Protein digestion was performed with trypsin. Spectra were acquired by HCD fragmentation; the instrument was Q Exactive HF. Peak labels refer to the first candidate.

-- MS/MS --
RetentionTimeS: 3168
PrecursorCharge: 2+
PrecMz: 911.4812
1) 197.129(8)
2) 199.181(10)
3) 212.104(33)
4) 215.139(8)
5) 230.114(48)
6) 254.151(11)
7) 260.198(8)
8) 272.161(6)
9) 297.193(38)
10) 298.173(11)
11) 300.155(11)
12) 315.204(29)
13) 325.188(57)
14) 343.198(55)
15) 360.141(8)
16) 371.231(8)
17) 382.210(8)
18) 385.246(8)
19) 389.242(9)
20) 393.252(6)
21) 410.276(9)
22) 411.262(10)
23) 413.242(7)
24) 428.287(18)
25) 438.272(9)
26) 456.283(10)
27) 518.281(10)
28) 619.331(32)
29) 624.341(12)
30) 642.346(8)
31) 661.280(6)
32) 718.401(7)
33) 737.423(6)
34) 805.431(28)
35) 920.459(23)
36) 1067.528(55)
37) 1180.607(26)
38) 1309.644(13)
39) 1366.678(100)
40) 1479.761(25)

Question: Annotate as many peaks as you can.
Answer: {"260.20": "y2", "389.24": "y3", "518.28": "y4", "619.33": "y5", "718.40": "y6", "805.43": "y7", "920.46": "y8", "1067.53": "y9", "1180.61": "y10", "1309.64": "y11", "1366.68": "y12", "1479.76": "y13", "230.11": "b3", "343.20": "b4", "456.28": "b5", "642.35": "b7", "371.23": "y3-H2O", "212.10": "b3-H2O", "325.19": "b4-H2O", "438.27": "b5-H2O", "624.34": "b7-H2O", "737.42": "b8-H2O", "315.20": "a4", "428.29": "a5", "197.13": "internal TL-H2O", "215.14": "internal TL", "254.15": "internal GTL-H2O", "272.16": "internal GTL", "300.16": "internal IGE", "360.14": "internal TEE", "385.25": "internal GTLI", "413.24": "internal LIGE"}

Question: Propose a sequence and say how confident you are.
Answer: {"AGTLIGEIFDSVTEELK": "99%"}

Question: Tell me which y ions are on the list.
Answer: y2, y3, y4, y5, y6, y7, y8, y9, y10, y11, y12 and y13.